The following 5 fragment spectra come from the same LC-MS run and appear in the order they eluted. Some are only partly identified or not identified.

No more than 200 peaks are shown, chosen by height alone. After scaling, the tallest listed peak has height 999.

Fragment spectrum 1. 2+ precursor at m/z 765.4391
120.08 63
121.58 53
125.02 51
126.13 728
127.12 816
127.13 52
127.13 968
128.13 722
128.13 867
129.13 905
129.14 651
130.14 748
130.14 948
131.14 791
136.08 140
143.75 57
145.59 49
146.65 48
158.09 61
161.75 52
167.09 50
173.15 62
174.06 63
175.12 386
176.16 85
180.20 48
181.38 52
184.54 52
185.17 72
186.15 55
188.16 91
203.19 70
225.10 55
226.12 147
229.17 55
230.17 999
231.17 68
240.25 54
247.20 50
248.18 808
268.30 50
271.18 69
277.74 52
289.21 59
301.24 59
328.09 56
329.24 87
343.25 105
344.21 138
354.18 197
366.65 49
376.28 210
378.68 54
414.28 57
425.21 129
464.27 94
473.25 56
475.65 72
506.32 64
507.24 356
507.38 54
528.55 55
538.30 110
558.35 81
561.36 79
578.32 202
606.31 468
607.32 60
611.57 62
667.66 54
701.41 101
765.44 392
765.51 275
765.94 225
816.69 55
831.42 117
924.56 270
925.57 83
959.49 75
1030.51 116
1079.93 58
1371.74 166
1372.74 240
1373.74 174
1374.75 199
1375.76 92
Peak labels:
* 175.12 = y1 +R
* 924.56 = y8
* 344.21 = b1 +(tmt)-N
* 507.24 = b2 +M(diox)
* 606.31 = b3 +V
* 831.42 = b5 +PQ
* 959.49 = b6 +Q
* 1030.51 = b7 +A
* 158.09 = y1-NH3
* 271.18 = y2-NH3
* 578.32 = a3
* 765.44 = p²⁺
* 354.18 = int. PQQ
* 425.21 = int. PQQA
* 538.30 = int. PQQAL
* 230.17 = whole tag
* 126.13 = reporter
* 127.12 = reporter
* 127.13 = reporter
* 127.13 = reporter
* 128.13 = reporter
* 128.13 = reporter
* 129.13 = reporter
* 129.14 = reporter
* 130.14 = reporter
* 130.14 = reporter
* 131.14 = reporter
* 231.17 = whole tag isotope
* 607.32 = b3 isotope
* 765.94 = p²⁺ isotope
* 925.57 = y8 isotope
Possible identities:
1) (tmt)-NM(diox)VPQQALVIR, probability 0.90
Mods: a TMT 6/10/11-plex tag on the N-terminus and dioxidation on M2
Mass error: +2.5 ppm
Explained intensity: 71%

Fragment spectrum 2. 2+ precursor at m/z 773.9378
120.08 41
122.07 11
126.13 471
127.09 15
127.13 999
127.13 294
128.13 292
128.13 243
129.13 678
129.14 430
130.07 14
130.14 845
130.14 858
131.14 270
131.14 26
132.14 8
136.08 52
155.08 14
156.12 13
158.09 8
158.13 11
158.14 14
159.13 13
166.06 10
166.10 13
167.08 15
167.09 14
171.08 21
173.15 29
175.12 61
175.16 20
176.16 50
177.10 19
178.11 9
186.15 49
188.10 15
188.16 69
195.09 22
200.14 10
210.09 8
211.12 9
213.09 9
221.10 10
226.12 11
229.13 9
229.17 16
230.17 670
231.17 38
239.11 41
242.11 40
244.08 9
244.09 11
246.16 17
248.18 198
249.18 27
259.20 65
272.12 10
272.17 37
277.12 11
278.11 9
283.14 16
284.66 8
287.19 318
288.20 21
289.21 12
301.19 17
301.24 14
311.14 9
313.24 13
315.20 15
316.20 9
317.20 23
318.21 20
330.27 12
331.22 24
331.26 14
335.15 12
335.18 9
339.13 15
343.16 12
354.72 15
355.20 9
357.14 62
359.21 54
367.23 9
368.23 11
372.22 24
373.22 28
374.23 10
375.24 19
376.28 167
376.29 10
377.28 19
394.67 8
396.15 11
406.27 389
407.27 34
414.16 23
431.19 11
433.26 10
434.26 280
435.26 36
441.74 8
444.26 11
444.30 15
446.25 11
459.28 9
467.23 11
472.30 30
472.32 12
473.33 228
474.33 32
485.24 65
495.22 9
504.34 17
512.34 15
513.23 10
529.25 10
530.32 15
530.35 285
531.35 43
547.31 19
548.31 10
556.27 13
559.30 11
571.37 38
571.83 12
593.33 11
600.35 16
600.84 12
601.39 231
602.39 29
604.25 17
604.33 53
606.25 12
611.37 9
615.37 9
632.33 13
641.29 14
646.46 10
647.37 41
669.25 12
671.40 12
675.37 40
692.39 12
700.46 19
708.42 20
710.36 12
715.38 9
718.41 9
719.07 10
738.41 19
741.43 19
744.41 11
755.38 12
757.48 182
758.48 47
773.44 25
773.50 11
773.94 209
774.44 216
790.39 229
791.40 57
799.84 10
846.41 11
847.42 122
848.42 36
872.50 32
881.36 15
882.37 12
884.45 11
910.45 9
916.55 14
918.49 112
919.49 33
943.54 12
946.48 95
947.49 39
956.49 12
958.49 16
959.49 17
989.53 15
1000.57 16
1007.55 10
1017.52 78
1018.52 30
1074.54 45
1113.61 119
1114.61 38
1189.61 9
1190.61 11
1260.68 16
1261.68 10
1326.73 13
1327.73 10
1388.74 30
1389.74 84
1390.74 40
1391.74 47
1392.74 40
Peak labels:
* 376.28 = y1 +K(tmt)
* 473.33 = y2 +P
* 530.35 = y3 +G
* 601.39 = y4 +A
* 700.46 = y5 +V
* 757.48 = y6 +G
* 872.50 = y7 +D
* 943.54 = y8 +A
* 1000.57 = y9 +G
* 1113.61 = y10 +P(ox)
* 1260.68 = y11 +F
* 287.19 = b1 +(tmt)-G
* 434.26 = b2 +F
* 547.31 = b3 +P(ox)
* 604.33 = b4 +G
* 675.37 = b5 +A
* 790.39 = b6 +D
* 847.42 = b7 +G
* 946.48 = b8 +V
* 1017.52 = b9 +A
* 1074.54 = b10 +G
* 512.34 = y3-H2O
* 259.20 = a1
* 406.27 = a2
* 647.37 = a5
* 918.49 = a8
* 989.53 = a9
* 773.94 = p²⁺
* 127.09 = int. GP-CO
* 155.08 = int. GP
* 171.08 = int. P(ox)G
* 226.12 = int. AGP
* 242.11 = int. P(ox)GA
* 244.09 = int. GAD
* 272.12 = int. DGV
* 343.16 = int. ADGV
* 357.14 = int. P(ox)GAD
* 414.16 = int. P(ox)GADG
* 513.23 = int. P(ox)GADGV
* 120.08 = imm. F
* 230.17 = whole tag
* 126.13 = reporter
* 127.13 = reporter
* 127.13 = reporter
* 128.13 = reporter
* 128.13 = reporter
* 129.13 = reporter
* 129.14 = reporter
* 130.14 = reporter
* 130.14 = reporter
* 131.14 = reporter
* 131.14 = reporter
* 132.14 = reporter isotope
* 231.17 = whole tag isotope
* 288.20 = b1 isotope
* 377.28 = y1 isotope
* 407.27 = a2 isotope
* 435.26 = b2 isotope
* 474.33 = y2 isotope
* 531.35 = y3 isotope
* 548.31 = b3 isotope
* 602.39 = y4 isotope
* 758.48 = y6 isotope
* 774.44 = p²⁺ isotope
* 791.40 = b6 isotope
* 848.42 = b7 isotope
* 919.49 = a8 isotope
* 947.49 = b8 isotope
* 1018.52 = b9 isotope
* 1114.61 = y10 isotope
* 1261.68 = y11 isotope
Possible identities:
1) (tmt)-GFP(ox)GADGVAGPK(tmt), probability 0.90
Mods: a TMT 6/10/11-plex tag on the N-terminus, oxidation on P3 and a TMT 6/10/11-plex tag on K12
Mass error: +3.5 ppm
Explained intensity: 81%
Species: Mus musculus

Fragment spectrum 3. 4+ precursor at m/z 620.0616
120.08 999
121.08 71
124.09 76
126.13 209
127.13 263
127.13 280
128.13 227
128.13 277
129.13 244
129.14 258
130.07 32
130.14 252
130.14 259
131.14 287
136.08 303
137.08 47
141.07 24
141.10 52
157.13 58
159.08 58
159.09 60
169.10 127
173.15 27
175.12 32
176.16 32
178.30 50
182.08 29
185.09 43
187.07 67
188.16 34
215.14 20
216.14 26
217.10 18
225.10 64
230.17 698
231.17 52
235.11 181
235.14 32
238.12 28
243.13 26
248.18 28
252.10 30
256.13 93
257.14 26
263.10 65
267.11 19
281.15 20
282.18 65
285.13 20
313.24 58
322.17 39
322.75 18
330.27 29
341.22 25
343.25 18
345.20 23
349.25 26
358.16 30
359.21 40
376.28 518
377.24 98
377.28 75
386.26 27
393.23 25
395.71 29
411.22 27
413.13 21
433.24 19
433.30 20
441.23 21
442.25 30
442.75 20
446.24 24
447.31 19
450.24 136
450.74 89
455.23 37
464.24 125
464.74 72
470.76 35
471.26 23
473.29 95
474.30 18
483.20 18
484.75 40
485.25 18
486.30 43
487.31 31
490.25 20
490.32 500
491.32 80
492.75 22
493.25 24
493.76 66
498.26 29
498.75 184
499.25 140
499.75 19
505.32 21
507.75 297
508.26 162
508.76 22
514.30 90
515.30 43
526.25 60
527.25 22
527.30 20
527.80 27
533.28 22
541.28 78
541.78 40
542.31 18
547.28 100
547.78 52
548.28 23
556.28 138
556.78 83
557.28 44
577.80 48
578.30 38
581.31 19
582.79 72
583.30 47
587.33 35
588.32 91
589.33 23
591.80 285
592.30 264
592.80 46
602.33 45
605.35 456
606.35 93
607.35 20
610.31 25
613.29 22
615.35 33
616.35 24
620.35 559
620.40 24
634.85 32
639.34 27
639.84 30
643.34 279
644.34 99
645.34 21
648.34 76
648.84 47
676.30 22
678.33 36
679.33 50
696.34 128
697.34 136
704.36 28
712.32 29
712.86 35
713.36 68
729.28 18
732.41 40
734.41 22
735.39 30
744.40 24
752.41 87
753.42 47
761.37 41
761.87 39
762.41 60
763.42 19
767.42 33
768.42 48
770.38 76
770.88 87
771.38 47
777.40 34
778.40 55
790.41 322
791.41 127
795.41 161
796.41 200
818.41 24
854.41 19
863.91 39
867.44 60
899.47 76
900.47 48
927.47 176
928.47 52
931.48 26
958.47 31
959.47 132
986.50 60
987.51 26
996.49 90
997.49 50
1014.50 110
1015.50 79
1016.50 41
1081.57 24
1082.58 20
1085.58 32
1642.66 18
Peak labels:
* 376.28 = y1 +K(tmt)
* 490.32 = y2 +N
* 605.35 = y3 +D
* 752.41 = y4 +F
* 867.44 = y5 +D
* 377.24 = b1 +(tmt)-F
* 514.30 = b2 +H
* 643.34 = b3 +E
* 322.17 = b3²⁺
* 790.41 = b4 +F
* 395.71 = b4²⁺
* 927.47 = b5 +H
* 464.24 = b5²⁺
* 1014.50 = b6 +S
* 507.75 = b6²⁺
* 556.28 = b7²⁺ +P
* 591.80 = b8²⁺ +A
* 648.34 = b9²⁺ +L
* 712.86 = b10²⁺ +E
* 770.38 = b11²⁺ +D
* 473.29 = y2-NH3
* 587.33 = y3-H2O
* 588.32 = y3-NH3
* 734.41 = y4-H2O
* 735.39 = y4-NH3
* 455.23 = b5-H2O²⁺
* 996.49 = b6-H2O
* 498.75 = b6-H2O²⁺
* 547.28 = b7-H2O²⁺
* 582.79 = b8-H2O²⁺
* 639.34 = b9-H2O²⁺
* 761.37 = b11-H2O²⁺
* 854.41 = b13-H2O²⁺
* 349.25 = a1
* 486.30 = a2
* 615.35 = a3
* 762.41 = a4
* 899.47 = a5
* 986.50 = a6
* 141.10 = int. PA-CO
* 159.08 = int. DA-CO
* 169.10 = int. PA
* 185.09 = int. SP
* 187.07 = int. DA
* 215.14 = int. LE-CO
* 225.10 = int. HS
* 235.11 = int. DF-CO
* 238.12 = int. SPA-H2O
* 243.13 = int. LE
* 256.13 = int. SPA
* 257.14 = int. FH-CO
* 263.10 = int. DF
* 267.11 = int. HE
* 282.18 = int. PAL
* 285.13 = int. FH
* 358.16 = int. LED
* 411.22 = int. PALE
* 526.25 = int. PALED
* 120.08 = imm. F
* 230.17 = whole tag
* 126.13 = reporter
* 127.13 = reporter
* 127.13 = reporter
* 128.13 = reporter
* 128.13 = reporter
* 129.13 = reporter
* 129.14 = reporter
* 130.14 = reporter
* 130.14 = reporter
* 131.14 = reporter
* 121.08 = imm. F isotope
* 231.17 = whole tag isotope
* 377.28 = y1 isotope
* 464.74 = b5²⁺ isotope
* 474.30 = y2-NH3 isotope
* 491.32 = y2 isotope
* 499.25 = b6-H2O²⁺ isotope
* 499.75 = b6-H2O²⁺ 2nd isotope
* 508.26 = b6²⁺ isotope
* 508.76 = b6²⁺ 2nd isotope
* 515.30 = b2 isotope
* 527.25 = int. PALED isotope
* 547.78 = b7-H2O²⁺ isotope
* 548.28 = b7-H2O²⁺ 2nd isotope
* 556.78 = b7²⁺ isotope
* 557.28 = b7²⁺ 2nd isotope
* 583.30 = b8-H2O²⁺ isotope
* 589.33 = y3-NH3 isotope
* 592.30 = b8²⁺ isotope
* 592.80 = b8²⁺ 2nd isotope
* 606.35 = y3 isotope
* 607.35 = y3 2nd isotope
* 616.35 = a3 isotope
* 639.84 = b9-H2O²⁺ isotope
* 644.34 = b3 isotope
* 645.34 = b3 2nd isotope
* 648.84 = b9²⁺ isotope
* 753.42 = y4 isotope
* 761.87 = b11-H2O²⁺ isotope
* 763.42 = a4 isotope
* 770.88 = b11²⁺ isotope
* 771.38 = b11²⁺ 2nd isotope
* 791.41 = b4 isotope
* 900.47 = a5 isotope
* 928.47 = b5 isotope
* 987.51 = a6 isotope
* 997.49 = b6-H2O isotope
* 1015.50 = b6 isotope
* 1016.50 = b6 2nd isotope
Possible identities:
1) (tmt)-FHEFHSPALEDADFDNK(tmt), probability 0.99
Mods: a TMT 6/10/11-plex tag on the N-terminus and a TMT 6/10/11-plex tag on K17
Mass error: +4.4 ppm
Explained intensity: 74%

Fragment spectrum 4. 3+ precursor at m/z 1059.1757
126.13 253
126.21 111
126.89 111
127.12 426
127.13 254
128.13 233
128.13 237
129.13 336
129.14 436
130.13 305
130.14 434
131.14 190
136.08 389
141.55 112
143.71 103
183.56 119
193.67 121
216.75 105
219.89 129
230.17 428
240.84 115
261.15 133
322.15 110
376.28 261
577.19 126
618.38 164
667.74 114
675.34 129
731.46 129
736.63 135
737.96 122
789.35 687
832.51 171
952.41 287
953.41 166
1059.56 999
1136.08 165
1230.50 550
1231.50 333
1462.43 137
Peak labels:
* 376.28 = y1 +K(tmt)
* 618.38 = y3 +QN
* 731.46 = y4 +I
* 832.51 = y5 +T
* 789.35 = b5
* 952.41 = b6 +Y
* 1230.50 = b8 +YD
* 136.08 = imm. Y
* 230.17 = whole tag
* 126.13 = reporter
* 127.12 = reporter
* 127.13 = reporter
* 128.13 = reporter
* 128.13 = reporter
* 129.13 = reporter
* 129.14 = reporter
* 130.13 = reporter
* 130.14 = reporter
* 131.14 = reporter
* 953.41 = b6 isotope
* 1231.50 = b8 isotope
Possible identities:
1) (tmt)-DEAEDYYDVIEHPM(ox)DFQTIQNK(tmt) as its M+1 isotope, probability 0.75
2) (tmt)-DEAEDYYDVIEHP(ox)MDFQTIQNK(tmt) as its M+1 isotope, probability 0.15
These differ only in where the modification sits.
Species: Mus musculus

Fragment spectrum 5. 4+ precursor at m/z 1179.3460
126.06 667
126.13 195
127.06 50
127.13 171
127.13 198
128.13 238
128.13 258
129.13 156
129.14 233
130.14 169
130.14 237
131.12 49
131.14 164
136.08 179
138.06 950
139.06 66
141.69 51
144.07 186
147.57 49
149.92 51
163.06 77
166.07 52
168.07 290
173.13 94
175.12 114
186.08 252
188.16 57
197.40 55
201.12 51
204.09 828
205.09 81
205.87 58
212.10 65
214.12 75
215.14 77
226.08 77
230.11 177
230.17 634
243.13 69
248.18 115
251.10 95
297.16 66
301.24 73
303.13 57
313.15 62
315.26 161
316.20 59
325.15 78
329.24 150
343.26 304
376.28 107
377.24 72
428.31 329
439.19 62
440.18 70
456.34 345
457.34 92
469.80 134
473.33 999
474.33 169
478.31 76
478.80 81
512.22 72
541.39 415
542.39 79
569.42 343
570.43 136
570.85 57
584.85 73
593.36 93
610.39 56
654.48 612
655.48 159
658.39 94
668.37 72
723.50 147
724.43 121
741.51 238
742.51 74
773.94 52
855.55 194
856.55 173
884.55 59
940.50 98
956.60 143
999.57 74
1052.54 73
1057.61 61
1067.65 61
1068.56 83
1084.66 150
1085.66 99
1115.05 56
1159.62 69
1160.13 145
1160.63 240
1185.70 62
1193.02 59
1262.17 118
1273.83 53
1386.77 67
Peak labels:
* 376.28 = y1 +K(tmt)
* 473.33 = y2 +P
* 610.39 = y3 +H
* 724.43 = y4 +N
* 940.50 = y6 +TD
* 1068.56 = y7 +Q
* 329.24 = b1 +(tmt)-V
* 428.31 = b2 +V
* 541.39 = b3 +L
* 654.48 = b4 +L
* 741.51 = b5 +S
* 855.55 = b6 +N
* 956.60 = b7 +T
* 1084.66 = b8 +Q
* 1185.70 = b9 +T
* 593.36 = y3-NH3
* 723.50 = b5-H2O
* 301.24 = a1
* 303.13 = int. SNT
* 136.08 = imm. Y
* 230.17 = whole tag
* 126.13 = reporter
* 127.13 = reporter
* 127.13 = reporter
* 128.13 = reporter
* 128.13 = reporter
* 129.13 = reporter
* 129.14 = reporter
* 130.14 = reporter
* 130.14 = reporter
* 131.14 = reporter
* 474.33 = y2 isotope
* 542.39 = b3 isotope
* 655.48 = b4 isotope
* 742.51 = b5 isotope
* 856.55 = b6 isotope
* 1085.66 = b8 isotope
Possible identities:
1) (tmt)-VVLLSNTQTQYSIEIQNVDVYDEGPYTC(cam)SVQTDNHPK(tmt) as its M+1 isotope, probability 0.90
Mods: a TMT 6/10/11-plex tag on the N-terminus, carbamidomethylation on C28 and a TMT 6/10/11-plex tag on K37
Explained intensity: 47%
Species: Mus musculus

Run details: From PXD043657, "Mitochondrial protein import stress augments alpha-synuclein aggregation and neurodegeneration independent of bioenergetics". Organism: Mus musculus. The sample: material: spinal cord, Triton X-100 insoluble fraction; extract: 0.5% Triton X-100 insoluble fraction. Protein digestion was performed with trypsin. Source instrument: Orbitrap Fusion Lumos.